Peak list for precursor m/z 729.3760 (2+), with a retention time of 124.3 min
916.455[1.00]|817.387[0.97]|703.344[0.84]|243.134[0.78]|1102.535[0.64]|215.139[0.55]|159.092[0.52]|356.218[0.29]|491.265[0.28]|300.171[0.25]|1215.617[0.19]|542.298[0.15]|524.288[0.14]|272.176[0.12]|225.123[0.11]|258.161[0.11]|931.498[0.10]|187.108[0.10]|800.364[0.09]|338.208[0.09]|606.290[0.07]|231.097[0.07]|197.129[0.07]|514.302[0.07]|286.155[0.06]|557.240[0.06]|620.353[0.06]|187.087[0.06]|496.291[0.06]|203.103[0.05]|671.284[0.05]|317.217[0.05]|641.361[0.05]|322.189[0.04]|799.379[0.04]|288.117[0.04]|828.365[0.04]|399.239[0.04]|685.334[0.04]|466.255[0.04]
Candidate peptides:
- ELLWVNPDC(+71.04)GLK, probability 90%
Formula: C66H104N16O19S
Calculated monoisotopic mass: 1456.7384 Da
Bonds covered: 8 of 11
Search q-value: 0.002
Protein: 5-methyltetrahydropteroyltriglutamate--homocysteine methyltransferase (metE, O67606)
Taxon: Aquifex aeolicus
Peak annotations: 159.092 imm W, 215.139 a2, 225.123 b2-H2O, 243.134 b2, 258.161 internal WV-CO, 272.176 internal LW-CO, 286.155 internal WV, 300.171 internal LW, 317.217 y3, 338.208 b3-H2O, 356.218 b3, 399.239 internal LWV, 491.265 y4, 514.302 a4, 524.288 b4-H2O, 542.298 b4, 557.240 internal PDC(+71.04)GL, 606.290 y5, 641.361 b5, 685.334 y6-H2O, 703.344 y6, 799.379 y7-H2O, 800.364 y7-NH3, 817.387 y7, 916.455 y8, 1102.535 y9, 1215.617 y10

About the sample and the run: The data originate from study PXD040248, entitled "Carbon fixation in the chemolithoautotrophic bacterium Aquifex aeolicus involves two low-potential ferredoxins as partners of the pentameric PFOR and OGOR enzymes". Species sampled: Aquifex aeolicus. Sample conditions: strain: VF5; material: cells; medium: SME mineral medium with H2/CO2 and thiosulfate; time: late exponential phase; extract: soluble fraction. The proteins were cleaved with trypsin. Setup: Q Exactive, HCD.